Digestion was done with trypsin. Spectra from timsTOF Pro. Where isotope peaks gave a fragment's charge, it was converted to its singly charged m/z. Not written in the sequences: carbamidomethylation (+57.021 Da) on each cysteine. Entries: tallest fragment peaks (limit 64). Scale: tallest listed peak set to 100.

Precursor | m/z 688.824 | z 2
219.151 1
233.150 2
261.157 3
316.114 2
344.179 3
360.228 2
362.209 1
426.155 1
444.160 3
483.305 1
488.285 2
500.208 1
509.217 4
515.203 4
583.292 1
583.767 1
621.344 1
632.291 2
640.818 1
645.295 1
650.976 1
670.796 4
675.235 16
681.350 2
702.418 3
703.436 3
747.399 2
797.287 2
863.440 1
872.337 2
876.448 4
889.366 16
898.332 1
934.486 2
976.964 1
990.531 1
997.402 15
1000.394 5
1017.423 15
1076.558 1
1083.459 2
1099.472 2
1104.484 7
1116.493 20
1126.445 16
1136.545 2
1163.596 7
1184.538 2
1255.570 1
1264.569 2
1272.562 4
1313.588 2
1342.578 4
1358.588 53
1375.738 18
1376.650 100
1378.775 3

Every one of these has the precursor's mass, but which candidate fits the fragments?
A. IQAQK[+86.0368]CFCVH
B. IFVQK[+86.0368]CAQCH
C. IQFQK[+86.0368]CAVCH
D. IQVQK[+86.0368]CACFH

The answer is B. Matched b and y ion counts: 1 for A, 12 for B, 2 for C and 1 for D.

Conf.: 0.90
Peak identities: 444.160: y3; 515.203: y4; 675.235: y5; 889.366: y6; 1017.423: y7; 509.217: y7^2; 1116.493: y8; 632.291: y9^2; 261.157: b2; 360.228: b3; 488.285: b4; 702.418: b5; 426.155: y3-H2O; 872.337: y6-NH3; 1000.394: y7-NH3; 1099.472: y8-NH3; 1376.650: prec